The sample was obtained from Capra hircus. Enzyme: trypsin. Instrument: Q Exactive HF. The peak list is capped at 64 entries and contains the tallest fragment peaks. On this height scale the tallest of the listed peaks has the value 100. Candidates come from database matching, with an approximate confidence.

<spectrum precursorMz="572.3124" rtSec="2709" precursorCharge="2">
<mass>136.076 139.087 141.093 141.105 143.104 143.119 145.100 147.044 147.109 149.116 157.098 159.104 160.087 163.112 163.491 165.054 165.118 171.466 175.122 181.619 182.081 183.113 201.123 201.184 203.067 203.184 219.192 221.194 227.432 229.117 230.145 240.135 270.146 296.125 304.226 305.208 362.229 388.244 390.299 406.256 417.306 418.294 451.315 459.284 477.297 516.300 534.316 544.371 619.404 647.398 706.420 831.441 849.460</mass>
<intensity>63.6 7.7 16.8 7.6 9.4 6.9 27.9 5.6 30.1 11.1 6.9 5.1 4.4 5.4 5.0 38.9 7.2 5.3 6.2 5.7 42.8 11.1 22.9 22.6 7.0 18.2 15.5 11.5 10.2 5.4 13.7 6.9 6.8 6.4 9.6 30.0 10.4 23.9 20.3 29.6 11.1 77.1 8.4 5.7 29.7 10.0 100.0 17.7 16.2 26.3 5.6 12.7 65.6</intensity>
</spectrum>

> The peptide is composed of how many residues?
Residue count: 8.

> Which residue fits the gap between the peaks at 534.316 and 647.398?
The spacing of 113.082 matches leucine or isoleucine (L/I), whose residue mass is 113.084.

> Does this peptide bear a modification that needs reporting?
Yes: an iTRAQ 8-plex tag on the N-terminus.

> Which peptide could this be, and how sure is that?
[+304.2054]-TAGLSDLY
Probability: 0.98

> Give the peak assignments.
imm. Y 136.076
y1 182.081
b1 406.256
b2-18 459.284
b2 477.297
b3-18 516.300
b3 534.316
a4 619.404
b4 647.398
b6-18 831.441
b6 849.460

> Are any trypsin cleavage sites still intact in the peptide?
Count: 0.